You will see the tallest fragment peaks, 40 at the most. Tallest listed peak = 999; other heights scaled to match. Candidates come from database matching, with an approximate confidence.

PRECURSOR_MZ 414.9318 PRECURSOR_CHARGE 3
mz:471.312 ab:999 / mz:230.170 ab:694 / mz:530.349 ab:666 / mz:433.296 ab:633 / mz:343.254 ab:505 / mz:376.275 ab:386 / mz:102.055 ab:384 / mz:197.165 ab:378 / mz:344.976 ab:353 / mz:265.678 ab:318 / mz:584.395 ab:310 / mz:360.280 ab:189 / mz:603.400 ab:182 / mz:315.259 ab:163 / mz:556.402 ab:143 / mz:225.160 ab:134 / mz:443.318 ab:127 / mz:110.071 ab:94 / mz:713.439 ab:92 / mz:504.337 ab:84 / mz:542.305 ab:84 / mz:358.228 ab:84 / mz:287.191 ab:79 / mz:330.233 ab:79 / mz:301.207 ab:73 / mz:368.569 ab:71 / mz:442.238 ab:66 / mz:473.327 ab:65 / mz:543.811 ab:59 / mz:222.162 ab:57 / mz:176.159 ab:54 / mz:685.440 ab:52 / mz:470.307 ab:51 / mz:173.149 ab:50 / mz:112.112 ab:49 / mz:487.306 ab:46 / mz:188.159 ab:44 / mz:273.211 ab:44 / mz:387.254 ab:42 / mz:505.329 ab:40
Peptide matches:
1) [TMT6plex]-LQLEPGK[TMT6plex] (prob. 99%)
Chemical formula: C51[13C]8H101N11[15N]2O15 | Calculated monoisotopic mass: 1241.7749 Da | Explained intensity: 68% | Cleavages seen: 6 of 6 | Observed mass: 1241.774 Da
Fragment ions: 102.06: E immonium; 230.17: tag ion; 265.68: y3^2; 315.26: a1; 343.25: b1; 376.28: y1; 433.30: y2; 443.32: a2; 471.31: b2; 530.35: y3; 556.40: a3; 584.40: b3; 685.44: a4; 713.44: b4

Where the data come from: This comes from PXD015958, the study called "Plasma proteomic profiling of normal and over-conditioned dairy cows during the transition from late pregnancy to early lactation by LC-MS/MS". Organism(s): Bos taurus. Conditions of this sample: strain: Holstein; material: blood plasma. Protease: trypsin. Instrument used: Q Exactive Plus.